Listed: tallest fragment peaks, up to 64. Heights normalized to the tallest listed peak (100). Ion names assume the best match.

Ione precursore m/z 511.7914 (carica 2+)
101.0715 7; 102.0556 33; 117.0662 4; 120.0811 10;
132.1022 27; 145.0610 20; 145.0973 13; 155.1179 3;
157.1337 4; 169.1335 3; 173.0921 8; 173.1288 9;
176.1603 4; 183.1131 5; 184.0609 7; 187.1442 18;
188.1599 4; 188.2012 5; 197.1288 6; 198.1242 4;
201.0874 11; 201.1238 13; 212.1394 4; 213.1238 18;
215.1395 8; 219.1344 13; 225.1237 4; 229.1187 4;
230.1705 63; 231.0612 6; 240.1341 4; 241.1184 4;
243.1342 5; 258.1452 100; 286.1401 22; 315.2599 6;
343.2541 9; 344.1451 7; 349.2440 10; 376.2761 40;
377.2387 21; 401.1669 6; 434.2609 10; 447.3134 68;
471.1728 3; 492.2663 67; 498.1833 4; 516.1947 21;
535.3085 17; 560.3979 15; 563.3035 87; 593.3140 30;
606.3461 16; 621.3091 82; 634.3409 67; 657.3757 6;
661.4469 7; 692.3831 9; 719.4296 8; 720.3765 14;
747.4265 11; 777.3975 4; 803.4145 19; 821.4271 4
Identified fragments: [(132.1022, "y(1) +L"), (219.1344, "y(2) +S"), (377.2387, "b(1) +[TMT6plex]-F"), (434.2609, "b(2) +G"), (563.3035, "b(3) +E"), (634.3409, "b(4) +A"), (747.4265, "b(5) +L"), (201.1238, "y(2)-H2O"), (258.1452, "y(3)-H2O"), (349.2440, "a(1)"), (535.3085, "a(3)"), (606.3461, "a(4)"), (719.4296, "a(5)"), (102.0556, "imm. E"), (120.0811, "imm. F"), (230.1705, "cleaved tag")]
Assignment: [TMT6plex]-FGEALGSL (confidence 0.99)
Modifications: a TMT 6/10/11-plex tag on the N-terminus | Chemical formula: C44[13C]4H76N9[15N]O14 | Theoretical neutral mass: 1021.5647 Da | Cleavages seen: 7 of 7 | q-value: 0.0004 | Measured neutral mass: 1021.568 Da | Order not shown by the fragments: none

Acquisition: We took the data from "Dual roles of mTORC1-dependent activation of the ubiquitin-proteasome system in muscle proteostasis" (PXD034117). The analysed material came from Mus musculus. Conditions of this sample: material: skeletal muscle. Proteins were subjected to digestion with trypsin. The spectra were recorded on Q Exactive HF.